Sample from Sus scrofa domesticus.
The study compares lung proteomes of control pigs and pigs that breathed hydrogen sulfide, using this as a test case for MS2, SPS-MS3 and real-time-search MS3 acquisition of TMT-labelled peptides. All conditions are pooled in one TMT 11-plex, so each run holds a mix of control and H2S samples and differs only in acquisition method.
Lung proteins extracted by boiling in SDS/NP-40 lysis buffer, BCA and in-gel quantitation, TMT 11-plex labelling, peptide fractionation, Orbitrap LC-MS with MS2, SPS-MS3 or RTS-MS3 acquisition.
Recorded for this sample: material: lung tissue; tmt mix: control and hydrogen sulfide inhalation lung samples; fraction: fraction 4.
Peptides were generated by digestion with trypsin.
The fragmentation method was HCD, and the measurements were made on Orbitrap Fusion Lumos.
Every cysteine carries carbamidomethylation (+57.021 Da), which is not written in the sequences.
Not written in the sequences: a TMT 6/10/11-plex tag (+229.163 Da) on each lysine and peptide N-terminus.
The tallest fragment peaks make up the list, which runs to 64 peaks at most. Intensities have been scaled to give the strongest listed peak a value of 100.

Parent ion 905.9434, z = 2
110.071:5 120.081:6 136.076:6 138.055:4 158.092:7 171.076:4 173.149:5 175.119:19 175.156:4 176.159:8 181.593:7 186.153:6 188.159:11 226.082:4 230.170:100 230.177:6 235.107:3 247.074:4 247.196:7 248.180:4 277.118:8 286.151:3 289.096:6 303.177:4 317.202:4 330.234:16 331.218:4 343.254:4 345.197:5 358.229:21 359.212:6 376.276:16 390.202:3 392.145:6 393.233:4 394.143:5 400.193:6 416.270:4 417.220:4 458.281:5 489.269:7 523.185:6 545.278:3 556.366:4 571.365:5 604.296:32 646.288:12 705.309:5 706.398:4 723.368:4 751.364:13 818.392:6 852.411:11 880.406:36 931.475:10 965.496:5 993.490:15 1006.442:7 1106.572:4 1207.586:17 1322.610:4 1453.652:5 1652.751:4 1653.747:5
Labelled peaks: y1 = 175.119, y3 = 303.177, y4 = 417.220, y5 = 545.278, y6 = 705.309, y7 = 818.392, y8 = 931.475, y10 = 1207.586, y11 = 1322.610, y12 = 1453.652, b1 = 358.229, b2 = 489.269, b3 = 604.296, b4 = 751.364, b5 = 880.406, b6 = 993.490, b7 = 1106.572, y1-17 = 158.092, y3-17 = 286.151, y4-17 = 400.193, a1 = 330.234, a4 = 723.368, a5 = 852.411, a6 = 965.496, int(MD) = 247.074, int(FE) = 277.118, int(CQ) = 289.096, int(FEL) = 390.202, int(DFE) = 392.145, int(MDF) = 394.143, int(MDFE) = 523.185, imm. F = 120.081, intact tag = 230.170
Candidates, best first:
1. QMDFELLCQNGAR (0.99)
Mods: only the fixed ones | Chemical formula: C73[13C]4H124N21[15N]O24S2 | Intensity explained: 70% | Bonds covered: 11 of 12 | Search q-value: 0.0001 | Precursor neutral mass: 1809.872 Da | Stretches of unproven order: G11-A12